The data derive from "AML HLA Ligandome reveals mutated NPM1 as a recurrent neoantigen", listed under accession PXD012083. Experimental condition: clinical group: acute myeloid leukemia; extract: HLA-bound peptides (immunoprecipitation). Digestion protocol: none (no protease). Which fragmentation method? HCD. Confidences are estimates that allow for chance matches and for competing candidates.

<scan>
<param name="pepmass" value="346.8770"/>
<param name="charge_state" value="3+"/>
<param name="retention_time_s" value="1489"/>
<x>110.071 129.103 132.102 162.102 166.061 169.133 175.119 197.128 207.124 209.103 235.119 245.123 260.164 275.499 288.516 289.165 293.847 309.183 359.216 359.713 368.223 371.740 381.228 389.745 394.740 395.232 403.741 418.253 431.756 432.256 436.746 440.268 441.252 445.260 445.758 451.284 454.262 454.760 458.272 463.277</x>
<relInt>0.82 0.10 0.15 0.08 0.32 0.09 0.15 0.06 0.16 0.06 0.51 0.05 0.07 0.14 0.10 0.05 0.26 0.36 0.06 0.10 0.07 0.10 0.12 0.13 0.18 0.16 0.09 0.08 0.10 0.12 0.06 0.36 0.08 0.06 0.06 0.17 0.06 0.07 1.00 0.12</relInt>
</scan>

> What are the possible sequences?
#1 HARLRTATL | 90%
#2 HLRRTAATL | 10%
More than one sequence is compatible with the scan.

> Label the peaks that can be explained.
imm. H (110.071) | y1+ (132.102) | b2+ (209.103) | b5-NH3++ (309.183) | b6-H2O++ (359.216) | b6-NH3++ (359.713) | b6++ (368.223) | b7-H2O++ (394.740) | b7-NH3++ (395.232) | b7++ (403.741) | b8-H2O++ (445.260) | b8-NH3++ (445.758) | y8++ (451.284) | b8++ (454.262)